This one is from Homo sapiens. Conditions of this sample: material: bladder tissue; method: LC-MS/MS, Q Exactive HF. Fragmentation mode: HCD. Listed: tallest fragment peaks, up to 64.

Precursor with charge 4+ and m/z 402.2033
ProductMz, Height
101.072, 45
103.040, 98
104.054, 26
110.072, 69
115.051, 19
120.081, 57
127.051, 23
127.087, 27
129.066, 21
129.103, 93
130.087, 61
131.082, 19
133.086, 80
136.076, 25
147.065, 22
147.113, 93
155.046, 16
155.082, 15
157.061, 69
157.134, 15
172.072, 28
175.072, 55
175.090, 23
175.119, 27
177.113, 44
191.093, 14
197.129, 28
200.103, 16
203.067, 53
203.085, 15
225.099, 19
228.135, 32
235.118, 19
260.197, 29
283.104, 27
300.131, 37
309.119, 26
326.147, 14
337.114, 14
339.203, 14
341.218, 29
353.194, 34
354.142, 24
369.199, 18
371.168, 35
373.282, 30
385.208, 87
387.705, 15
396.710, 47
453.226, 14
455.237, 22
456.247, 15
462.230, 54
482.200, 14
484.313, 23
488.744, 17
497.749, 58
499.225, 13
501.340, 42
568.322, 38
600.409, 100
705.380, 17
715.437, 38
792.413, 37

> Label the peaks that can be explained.
y1 = 147.113, y4 = 455.237, y5 = 568.322, y6 = 705.380, y6^2+ = 353.194, y7 = 792.413, y7^2+ = 396.710, y8^2+ = 462.230, y9^2+ = 497.749, b2 = 172.072, b3 = 300.131, b4 = 371.168, b5 = 499.225, y1-H2O = 129.103, y1-NH3 = 130.087, y7-H2O^2+ = 387.705, y8-H2O^2+ = 453.226, y9-H2O^2+ = 488.744, b2-NH3 = 155.046, b3-NH3 = 283.104, b4-NH3 = 354.142, b5-NH3 = 482.200, Imm-Q = 101.072, Imm-M = 104.054, Imm-H = 110.072

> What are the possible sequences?
GNQAQLAMSHLNGHK (high, 99%)

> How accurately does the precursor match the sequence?
theoretical_mz=402.2033; error=0.0 ppm.